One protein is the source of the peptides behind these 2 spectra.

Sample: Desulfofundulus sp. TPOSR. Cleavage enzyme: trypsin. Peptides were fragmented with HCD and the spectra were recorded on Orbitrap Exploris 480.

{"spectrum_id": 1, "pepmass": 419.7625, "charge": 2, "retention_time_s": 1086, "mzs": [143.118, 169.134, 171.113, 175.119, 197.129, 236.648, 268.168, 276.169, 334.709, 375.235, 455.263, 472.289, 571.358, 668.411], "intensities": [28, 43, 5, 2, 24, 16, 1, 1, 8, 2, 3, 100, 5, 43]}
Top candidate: GIPVPVTR (confident)
Peak annotations: 143.118 -> a2; 169.134 -> internal PV-CO; 171.113 -> b2; 175.119 -> y1; 197.129 -> internal PV; 236.648 -> y4^2; 268.168 -> b3; 276.169 -> y2; 334.709 -> y6^2; 375.235 -> y3; 455.263 -> y4-NH3; 472.289 -> y4; 571.358 -> y5; 668.411 -> y6

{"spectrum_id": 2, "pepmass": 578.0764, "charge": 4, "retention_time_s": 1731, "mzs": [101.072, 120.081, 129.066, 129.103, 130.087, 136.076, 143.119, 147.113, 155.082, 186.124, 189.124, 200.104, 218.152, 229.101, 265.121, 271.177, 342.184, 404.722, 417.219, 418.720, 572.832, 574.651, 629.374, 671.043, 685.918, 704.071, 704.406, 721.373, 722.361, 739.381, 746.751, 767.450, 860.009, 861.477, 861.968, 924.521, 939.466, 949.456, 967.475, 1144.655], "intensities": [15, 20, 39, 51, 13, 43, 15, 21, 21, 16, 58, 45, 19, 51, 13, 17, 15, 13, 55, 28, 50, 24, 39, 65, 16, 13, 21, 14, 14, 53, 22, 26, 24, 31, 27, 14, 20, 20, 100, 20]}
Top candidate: AGAVYEGKYLLGTSMARPLIAK (confident)
Peak annotations: 101.072 -> a2; 129.066 -> b2; 129.103 -> y1-H2O; 130.087 -> y1-NH3; 136.076 -> Imm-Y; 147.113 -> y1; 186.124 -> internal GK; 200.104 -> b3; 218.152 -> y2; 572.832 -> y11^2; 629.374 -> y12^2; 671.043 -> y18^3; 685.918 -> y13^2; 704.071 -> y19^3; 704.406 -> y19^3+i; 746.751 -> y21^3; 767.450 -> y14^2; 860.009 -> y16^2; 924.521 -> y17^2; 939.466 -> b9; 1144.655 -> y11

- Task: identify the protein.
  Argininosuccinate synthase (argG, A0A1M6J1U4, Desulfofundulus thermosubterraneus).

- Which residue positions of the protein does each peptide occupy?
  AGAVYEGKYLLGTSMARPLIAK (77-98), GIPVPVTR (162-169).

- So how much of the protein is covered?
  30 out of 403 residues (7%).